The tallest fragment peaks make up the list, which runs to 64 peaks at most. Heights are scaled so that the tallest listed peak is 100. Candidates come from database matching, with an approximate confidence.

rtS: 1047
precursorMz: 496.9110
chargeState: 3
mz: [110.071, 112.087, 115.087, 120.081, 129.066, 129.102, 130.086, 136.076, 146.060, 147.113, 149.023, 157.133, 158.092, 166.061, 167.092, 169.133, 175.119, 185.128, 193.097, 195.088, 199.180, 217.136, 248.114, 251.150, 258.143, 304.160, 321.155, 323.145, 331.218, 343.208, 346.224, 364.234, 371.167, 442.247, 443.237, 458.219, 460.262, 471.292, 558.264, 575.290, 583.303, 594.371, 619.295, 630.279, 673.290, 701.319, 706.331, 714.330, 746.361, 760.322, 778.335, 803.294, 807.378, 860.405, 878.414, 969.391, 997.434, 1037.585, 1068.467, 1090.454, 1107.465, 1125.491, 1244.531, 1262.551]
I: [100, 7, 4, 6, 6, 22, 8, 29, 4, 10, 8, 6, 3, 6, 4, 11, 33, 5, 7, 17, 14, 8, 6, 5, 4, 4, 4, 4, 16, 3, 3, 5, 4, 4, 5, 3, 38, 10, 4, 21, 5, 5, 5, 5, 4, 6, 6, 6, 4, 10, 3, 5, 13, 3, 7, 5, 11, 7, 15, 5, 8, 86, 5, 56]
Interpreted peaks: immonium H (110.071), immonium R-17 (112.087), int. GA (129.066), immonium Y (136.076), y1-17 (158.092), int. HG-28 (167.092), y1 (175.119), int. HG (195.088), a2 (199.180), int. IH (251.150), int. HGAG (323.145), y2 (331.218), b3-18 (346.224), b3 (364.234), y3-18 (442.247), y3-17 (443.237), y3 (460.262), y4-17 (558.264), y4 (575.290), y5-17 (673.290), y6-17 (760.322), y8 (997.434), y9 (1068.467), y10 (1125.491), y11-18 (1244.531), y11 (1262.551)
Candidate peptides:
* IIHGAGYSDDERR, very high, 99%
Calculated mass: 1487.7117 Da; Precursor error: -0.4 ppm; Matched intensity: 68%; Bond coverage: 8 of 12; Source protein: Guanine nucleotide-binding protein subunit alpha (G4V734); Location: 55-67

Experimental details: This one is from Schistosoma mansoni. The sample: material: male head; time: adult, 45 days after mouse infection; sex: male. Peptides were generated by digestion with trypsin.